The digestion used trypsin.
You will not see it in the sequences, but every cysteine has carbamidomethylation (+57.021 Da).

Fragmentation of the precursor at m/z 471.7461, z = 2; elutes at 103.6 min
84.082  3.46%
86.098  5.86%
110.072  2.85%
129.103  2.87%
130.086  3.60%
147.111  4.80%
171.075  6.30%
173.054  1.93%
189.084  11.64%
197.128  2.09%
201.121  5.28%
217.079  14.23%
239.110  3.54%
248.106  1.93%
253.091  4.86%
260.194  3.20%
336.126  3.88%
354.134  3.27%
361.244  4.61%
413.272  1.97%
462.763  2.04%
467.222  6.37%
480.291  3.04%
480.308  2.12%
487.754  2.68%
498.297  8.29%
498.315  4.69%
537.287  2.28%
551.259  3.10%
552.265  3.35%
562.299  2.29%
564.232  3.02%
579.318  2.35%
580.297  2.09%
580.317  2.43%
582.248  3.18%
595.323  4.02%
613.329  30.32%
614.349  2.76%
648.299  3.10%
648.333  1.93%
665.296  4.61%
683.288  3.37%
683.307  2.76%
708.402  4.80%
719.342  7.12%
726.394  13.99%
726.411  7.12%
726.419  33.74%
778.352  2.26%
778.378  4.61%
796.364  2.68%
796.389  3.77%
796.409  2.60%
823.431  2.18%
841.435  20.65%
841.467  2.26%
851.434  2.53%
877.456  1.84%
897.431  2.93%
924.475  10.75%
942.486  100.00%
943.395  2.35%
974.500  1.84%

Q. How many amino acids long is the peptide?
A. Peptide length = 8 residues.

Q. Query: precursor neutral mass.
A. Neutral mass = 2 × (m/z − 1.00728) = 941.478 Da.

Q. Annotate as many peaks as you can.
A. 147.111: y1 +K, 260.194: y2 +L, 361.244: y3 +T, 498.297: y4 +H, 613.329: y5 +D, 726.411: y6 +I, 841.435: y7 +D, 217.079: b2 +TD, 582.248: b5 +IDH, 683.307: b6 +T, 796.389: b7 +L, 130.086: y1-NH3, 480.291: y4-H2O, 595.323: y5-H2O, 708.402: y6-H2O, 823.431: y7-H2O, 564.232: b5-H2O, 665.296: b6-H2O, 778.378: b7-H2O, 189.084: a2, 942.486: precursor, 467.222: internal IDHT, 86.098: immonium L/I, 110.072: immonium H

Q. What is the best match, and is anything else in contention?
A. TDIDHTLK [99%]

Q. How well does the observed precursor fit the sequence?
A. The calculated m/z comes out at 471.7482, for an error of -4.4 ppm.

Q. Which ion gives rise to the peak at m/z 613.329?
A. The identity of the m/z 613.329 peak is y5: the last 5 residues (DHTLK), charge 1+.

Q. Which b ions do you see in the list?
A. b2, b5, b6 and b7.